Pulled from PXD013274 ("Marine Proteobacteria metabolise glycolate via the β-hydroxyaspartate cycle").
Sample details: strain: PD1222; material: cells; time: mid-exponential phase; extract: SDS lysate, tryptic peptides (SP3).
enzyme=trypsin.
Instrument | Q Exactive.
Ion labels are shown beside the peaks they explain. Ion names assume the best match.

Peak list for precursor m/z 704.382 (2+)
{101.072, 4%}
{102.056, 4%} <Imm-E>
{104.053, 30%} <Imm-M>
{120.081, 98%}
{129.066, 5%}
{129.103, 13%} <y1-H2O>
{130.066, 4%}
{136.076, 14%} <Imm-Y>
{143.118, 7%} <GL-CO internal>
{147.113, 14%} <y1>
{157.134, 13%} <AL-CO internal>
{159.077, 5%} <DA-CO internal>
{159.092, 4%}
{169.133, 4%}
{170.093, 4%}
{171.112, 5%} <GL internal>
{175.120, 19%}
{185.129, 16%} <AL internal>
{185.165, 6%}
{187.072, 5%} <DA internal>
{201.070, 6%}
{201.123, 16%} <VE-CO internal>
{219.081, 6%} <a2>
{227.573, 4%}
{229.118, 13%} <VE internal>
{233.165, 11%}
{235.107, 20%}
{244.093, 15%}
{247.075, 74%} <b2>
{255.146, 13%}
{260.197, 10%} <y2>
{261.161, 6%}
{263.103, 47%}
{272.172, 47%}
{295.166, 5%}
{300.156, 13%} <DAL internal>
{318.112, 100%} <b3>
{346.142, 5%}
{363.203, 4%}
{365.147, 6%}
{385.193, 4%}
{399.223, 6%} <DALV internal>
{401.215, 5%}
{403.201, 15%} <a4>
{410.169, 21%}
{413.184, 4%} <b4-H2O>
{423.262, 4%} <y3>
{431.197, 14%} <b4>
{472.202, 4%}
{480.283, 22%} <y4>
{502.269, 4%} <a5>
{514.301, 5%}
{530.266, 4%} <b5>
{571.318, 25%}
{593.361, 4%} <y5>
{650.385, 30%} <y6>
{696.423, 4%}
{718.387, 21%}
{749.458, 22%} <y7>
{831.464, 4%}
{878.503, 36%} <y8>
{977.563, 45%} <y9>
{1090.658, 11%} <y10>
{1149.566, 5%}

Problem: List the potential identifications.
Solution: MDALVEVGLGYIK [99%]

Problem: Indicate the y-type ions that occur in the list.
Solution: y1, y2, y3, y4, y5, y6, y7, y8, y9 and y10.